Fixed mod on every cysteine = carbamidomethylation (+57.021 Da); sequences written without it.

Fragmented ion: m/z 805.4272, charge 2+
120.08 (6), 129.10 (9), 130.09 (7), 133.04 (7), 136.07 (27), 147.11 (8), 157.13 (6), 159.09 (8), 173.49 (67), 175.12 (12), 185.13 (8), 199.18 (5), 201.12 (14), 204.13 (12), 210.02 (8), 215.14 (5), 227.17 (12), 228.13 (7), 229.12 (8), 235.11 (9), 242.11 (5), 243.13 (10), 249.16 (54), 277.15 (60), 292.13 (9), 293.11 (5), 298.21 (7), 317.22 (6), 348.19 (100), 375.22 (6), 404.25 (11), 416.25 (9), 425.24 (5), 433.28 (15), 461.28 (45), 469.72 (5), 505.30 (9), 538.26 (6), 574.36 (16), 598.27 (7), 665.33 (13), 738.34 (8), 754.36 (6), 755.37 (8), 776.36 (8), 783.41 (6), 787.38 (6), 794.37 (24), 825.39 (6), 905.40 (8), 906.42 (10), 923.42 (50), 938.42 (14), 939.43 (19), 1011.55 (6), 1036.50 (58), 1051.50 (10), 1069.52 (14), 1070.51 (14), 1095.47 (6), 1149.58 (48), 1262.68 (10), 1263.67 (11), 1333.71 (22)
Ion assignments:
mz,ion
348.19,b3
277.15,b2
1036.50,y9
249.16,a2
923.42,y8
1149.58,y10
461.28,b4
136.07,imm. Y
794.37,y7
1333.71,y12
574.36,b5
433.28,a4
201.12,int(SL)
665.33,y6
204.13,y2
227.17,int(IL)
404.25,y4
1262.68,y11
243.13,int(IE)
129.10,y1-H2O
505.30,y5
235.11,int(YA)
776.36,y7-H2O
147.11,y1
905.40,y8-H2O
185.13,int(AI)
130.09,y1-NH3
298.21,int(AIL)
133.04,imm. C(cam)
157.13,int(AI-CO)
317.22,y3
215.14,int(IE-CO)
199.18,int(IL-CO)
What it could be:
1. IYAILIEECTSLGK: 99%
Molecular formula: C72H120N16O23S | Monoisotopic mass: 1608.8433 Da | Mass error: -2.1 ppm | Share of listed intensity explained: 69% | Bonds covered: 12 of 13 | Source protein: 2'-5'-oligoadenylate synthase 1A (Oas1a, P11928) | Protein positions: 170-183 | Species: Mus musculus | Measured neutral mass: 1608.840 Da | Order not fixed by the main ion series: I1-Y2

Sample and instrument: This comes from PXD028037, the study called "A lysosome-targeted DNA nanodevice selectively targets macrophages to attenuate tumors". Sample from Mus musculus. The study asks why tumor-associated macrophages cross-present antigens poorly, linking this to hyperactive lysosomal cysteine protease activity, and tests a lysosome-targeted DNA nanodevice (E64-DNA) that inhibits these proteases in mouse tumor models. Proteomics compared whole-cell lysates of M1 and M2 bone marrow-derived macrophages and sorted M1-like and M2-like tumor-associated macrophages. The peptides come from proteins digested with trypsin. How were the spectra acquired? On Orbitrap Fusion Lumos, using HCD.